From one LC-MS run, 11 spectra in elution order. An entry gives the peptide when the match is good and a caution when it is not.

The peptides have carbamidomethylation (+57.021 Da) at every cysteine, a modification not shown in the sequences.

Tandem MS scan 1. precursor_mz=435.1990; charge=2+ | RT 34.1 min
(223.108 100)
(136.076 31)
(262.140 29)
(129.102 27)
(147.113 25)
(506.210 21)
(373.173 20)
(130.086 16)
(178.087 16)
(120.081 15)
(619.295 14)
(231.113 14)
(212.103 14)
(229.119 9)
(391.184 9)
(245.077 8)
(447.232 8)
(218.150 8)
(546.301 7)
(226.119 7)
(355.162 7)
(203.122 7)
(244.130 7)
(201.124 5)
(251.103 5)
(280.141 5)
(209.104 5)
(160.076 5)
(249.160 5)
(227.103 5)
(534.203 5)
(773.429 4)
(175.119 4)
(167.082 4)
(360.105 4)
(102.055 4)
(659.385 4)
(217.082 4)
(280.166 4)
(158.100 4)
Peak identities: 102.055 = immonium E, 129.102 = y1-H2O+, 130.086 = y1-NH3+, 136.076 = immonium Y, 147.113 = y1+, 201.124 = int. ID-CO, 217.082 = int. DE-CO, 223.108 = a2+, 229.119 = int. ID, 244.130 = y2-H2O+, 245.077 = int. DE, 251.103 = b2+, 262.140 = y2+, 360.105 = int. DED, 373.173 = y3-H2O+, 391.184 = y3+, 506.210 = y4+, 619.295 = y5+
Proposed sequence: SYIDEDK
P(correct): 0.95
Next best: n/a
Modified residues: none
Observed mass: 868.383 Da

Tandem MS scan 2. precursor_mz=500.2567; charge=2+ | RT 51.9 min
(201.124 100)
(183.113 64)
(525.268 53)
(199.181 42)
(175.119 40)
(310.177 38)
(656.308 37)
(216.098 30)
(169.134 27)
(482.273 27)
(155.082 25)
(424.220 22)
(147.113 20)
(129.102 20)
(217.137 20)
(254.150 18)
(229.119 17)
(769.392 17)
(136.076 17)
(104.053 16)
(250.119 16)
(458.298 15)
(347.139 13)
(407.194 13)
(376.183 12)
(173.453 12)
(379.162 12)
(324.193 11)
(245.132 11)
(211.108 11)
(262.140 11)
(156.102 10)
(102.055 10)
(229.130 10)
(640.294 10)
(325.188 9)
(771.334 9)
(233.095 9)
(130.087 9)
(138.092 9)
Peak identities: 104.053 = immonium M, 129.102 = y1-H2O+, 130.087 = y1-NH3+, 147.113 = y1+, 262.140 = y2+, 376.183 = y3+
Proposed sequence: KLHMNNDK
P(correct): 0.55
Next best: n/a
Observed mass: 998.499 Da

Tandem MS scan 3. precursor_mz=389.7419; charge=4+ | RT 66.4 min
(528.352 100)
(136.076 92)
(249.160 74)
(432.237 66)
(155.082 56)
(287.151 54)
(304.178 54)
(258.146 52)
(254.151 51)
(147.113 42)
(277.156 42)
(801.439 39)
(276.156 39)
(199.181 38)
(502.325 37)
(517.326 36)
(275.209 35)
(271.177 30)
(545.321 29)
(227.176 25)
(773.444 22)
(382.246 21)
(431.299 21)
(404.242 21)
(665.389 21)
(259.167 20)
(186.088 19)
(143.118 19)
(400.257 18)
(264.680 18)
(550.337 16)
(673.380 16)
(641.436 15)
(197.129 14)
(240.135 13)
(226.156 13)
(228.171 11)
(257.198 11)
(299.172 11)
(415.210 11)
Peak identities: no assignments
Proposed sequence: unassigned
Observed mass: 1554.938 Da
Part of the spectrum fits: FRQLAGAGLIPGVKK/4 at m/z 389.49, with 147.113 = y1+, 275.209 = y2+, 304.178 = b2+, 431.299 = y4+, 432.237 = b3+, 528.352 = y5+, 545.321 = b4+, 641.436 = y6+, 673.380 = b6+, 801.439 = b8+

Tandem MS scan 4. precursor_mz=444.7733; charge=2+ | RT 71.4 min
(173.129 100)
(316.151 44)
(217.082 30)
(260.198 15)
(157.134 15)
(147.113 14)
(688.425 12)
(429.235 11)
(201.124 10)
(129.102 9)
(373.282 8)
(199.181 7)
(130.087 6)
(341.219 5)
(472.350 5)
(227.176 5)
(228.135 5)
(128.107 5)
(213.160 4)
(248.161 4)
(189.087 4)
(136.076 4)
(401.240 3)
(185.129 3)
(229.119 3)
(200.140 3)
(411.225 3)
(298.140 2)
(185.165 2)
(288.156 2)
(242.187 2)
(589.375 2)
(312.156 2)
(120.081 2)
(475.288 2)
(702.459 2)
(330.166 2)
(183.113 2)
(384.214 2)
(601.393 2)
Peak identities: 129.102 = y1-H2O+, 130.087 = y1-NH3+, 147.113 = y1+, 173.129 = a2+, 183.113 = b2-H2O+, 185.165 = int. VL-CO, 189.087 = int. SE-CO, 199.181 = int. LL-CO, 201.124 = b2+, 213.160 = int. VL, 217.082 = int. SE, 227.176 = int. LL, 229.119 = int. EV, 242.187 = y2-H2O+, 260.198 = y2+, 288.156 = b3+, 298.140 = int. SEV-H2O, 312.156 = int. LSE-H2O, 316.151 = int. SEV, 330.166 = int. LSE, 373.282 = y3+, 429.235 = int. LSEV, 472.350 = y4+, 601.393 = y5+, 688.425 = y6+
Proposed sequence: SLSEVLLK
P(correct): 0.95
Next best: n/a
Modified residues: none
Observed mass: 887.532 Da

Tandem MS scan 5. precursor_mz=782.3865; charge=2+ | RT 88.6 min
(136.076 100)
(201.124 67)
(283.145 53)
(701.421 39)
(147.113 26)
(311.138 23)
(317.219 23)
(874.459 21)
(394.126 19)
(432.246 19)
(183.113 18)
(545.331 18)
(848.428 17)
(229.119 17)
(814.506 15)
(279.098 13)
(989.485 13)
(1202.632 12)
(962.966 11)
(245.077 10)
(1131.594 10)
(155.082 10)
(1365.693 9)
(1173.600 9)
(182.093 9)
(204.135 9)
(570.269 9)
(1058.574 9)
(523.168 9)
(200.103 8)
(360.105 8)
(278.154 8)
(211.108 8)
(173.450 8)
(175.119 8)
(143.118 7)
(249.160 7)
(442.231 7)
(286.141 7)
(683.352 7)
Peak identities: no assignments
Proposed sequence: no peptide assigned
Observed mass: 1562.758 Da
Part of the spectrum fits: EVYDDEIGVIDGIK/2 at m/z 782.89, with 147.113 = y1+, 229.119 = b2+, 317.219 = y3+, 432.246 = y4+, 545.331 = y5+, 701.421 = y7+, 814.506 = y8+, 1058.574 = y10+, 1173.600 = y11+

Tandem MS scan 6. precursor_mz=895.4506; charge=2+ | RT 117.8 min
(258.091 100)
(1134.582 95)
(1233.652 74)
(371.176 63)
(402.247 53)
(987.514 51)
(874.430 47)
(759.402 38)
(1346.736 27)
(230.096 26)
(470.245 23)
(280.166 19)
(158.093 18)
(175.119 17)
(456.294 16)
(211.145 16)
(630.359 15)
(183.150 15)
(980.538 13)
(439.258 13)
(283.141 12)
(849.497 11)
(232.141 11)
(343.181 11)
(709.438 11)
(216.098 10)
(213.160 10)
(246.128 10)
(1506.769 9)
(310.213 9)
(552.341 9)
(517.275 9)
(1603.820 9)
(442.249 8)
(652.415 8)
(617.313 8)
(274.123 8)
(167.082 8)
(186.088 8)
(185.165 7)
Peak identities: no assignments
Proposed sequence: no reliable match
Observed mass: 1788.887 Da
Part of the spectrum fits: NAPCIVFIDEIDAVGR/2 at m/z 894.95, with 175.119 = y1+, 186.088 = b2+, 232.141 = y2+, 283.141 = b3+, 402.247 = y4+, 517.275 = y5+, 630.359 = y6+, 759.402 = y7+, 874.430 = y8+, 987.514 = y9+, 1134.582 = y10+, 1233.652 = y11+, 1346.736 = y12+, 1506.769 = y13+, 1603.820 = y14+

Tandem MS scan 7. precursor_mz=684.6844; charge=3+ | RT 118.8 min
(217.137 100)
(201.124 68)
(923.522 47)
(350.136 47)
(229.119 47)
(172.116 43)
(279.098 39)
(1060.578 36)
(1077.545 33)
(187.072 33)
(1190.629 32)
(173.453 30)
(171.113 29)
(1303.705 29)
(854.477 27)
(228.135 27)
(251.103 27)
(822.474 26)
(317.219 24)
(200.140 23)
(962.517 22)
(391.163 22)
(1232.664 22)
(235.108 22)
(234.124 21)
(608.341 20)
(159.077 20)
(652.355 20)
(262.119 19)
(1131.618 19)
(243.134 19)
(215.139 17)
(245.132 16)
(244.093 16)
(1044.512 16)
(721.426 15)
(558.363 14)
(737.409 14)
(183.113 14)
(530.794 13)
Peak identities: no assignments
Proposed sequence: none found
Observed mass: 2051.031 Da

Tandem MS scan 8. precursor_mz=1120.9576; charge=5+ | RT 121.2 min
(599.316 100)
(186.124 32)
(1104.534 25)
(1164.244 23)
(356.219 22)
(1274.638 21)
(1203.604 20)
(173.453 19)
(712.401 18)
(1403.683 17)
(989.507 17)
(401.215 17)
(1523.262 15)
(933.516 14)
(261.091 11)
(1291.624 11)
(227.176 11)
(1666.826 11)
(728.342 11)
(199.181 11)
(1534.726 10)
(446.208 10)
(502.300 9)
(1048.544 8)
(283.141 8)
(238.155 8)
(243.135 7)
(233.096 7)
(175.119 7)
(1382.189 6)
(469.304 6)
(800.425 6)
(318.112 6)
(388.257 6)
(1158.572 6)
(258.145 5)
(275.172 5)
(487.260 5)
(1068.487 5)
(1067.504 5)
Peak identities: no assignments
Proposed sequence: no reliable match
Observed mass: 5599.752 Da

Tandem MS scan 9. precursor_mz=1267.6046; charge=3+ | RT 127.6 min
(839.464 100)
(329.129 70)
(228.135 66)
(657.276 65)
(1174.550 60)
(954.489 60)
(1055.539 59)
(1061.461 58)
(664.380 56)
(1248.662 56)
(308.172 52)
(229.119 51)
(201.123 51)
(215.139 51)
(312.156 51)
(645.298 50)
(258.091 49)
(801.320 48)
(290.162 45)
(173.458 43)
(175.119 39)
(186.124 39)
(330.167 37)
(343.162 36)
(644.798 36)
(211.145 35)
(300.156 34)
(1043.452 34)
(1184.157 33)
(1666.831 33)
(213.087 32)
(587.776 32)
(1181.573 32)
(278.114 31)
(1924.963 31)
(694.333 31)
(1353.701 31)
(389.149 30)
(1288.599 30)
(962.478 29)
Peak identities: no assignments
Proposed sequence: unassigned
Observed mass: 3799.792 Da

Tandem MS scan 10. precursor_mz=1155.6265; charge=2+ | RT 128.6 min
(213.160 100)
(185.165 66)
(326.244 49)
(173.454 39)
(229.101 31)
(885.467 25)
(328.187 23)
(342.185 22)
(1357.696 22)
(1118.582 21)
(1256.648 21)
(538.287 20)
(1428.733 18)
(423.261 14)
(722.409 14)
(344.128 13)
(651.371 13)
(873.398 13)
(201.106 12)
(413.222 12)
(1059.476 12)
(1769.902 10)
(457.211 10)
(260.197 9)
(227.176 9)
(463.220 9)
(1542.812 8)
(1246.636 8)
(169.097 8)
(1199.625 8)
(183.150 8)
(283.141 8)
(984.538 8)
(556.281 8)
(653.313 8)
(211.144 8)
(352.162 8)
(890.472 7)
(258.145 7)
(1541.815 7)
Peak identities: no assignments
Proposed sequence: no peptide assigned
Observed mass: 2309.238 Da
Part of the spectrum fits: VILVDPMLATGGSAVYAIDYLK/2 at m/z 1155.13, with 213.160 = b2+, 260.197 = y2+, 326.244 = b3+, 423.261 = y3+, 538.287 = y4+, 651.371 = y5+, 722.409 = y6+, 885.467 = y7+, 984.538 = y8+, 1199.625 = y11+, 1256.648 = y12+, 1357.696 = y13+, 1428.733 = y14+, 1541.815 = y15+

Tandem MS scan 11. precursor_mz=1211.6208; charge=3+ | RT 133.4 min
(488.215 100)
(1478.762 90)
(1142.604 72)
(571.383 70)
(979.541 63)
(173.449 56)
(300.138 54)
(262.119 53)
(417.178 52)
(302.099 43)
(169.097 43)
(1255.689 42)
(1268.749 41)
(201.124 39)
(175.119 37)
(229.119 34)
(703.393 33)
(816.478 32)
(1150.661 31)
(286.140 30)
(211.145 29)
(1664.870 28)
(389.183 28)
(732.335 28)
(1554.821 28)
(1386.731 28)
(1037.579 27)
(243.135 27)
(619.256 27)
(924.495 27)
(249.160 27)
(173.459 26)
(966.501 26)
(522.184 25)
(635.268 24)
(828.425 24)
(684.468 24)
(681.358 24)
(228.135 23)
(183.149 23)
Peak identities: no assignments
Proposed sequence: no confident match
Observed mass: 3631.841 Da

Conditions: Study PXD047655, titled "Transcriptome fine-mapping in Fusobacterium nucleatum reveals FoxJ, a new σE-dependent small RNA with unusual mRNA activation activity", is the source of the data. Sample origin: Fusobacterium nucleatum subsp. nucleatum ATCC 23726. Experimental condition: strain: ATCC 23726; material: cells; genome: NZ_CP028109.1. The protease used was trypsin. The measurements used Orbitrap Fusion as the mass spectrometer and HCD for fragmentation.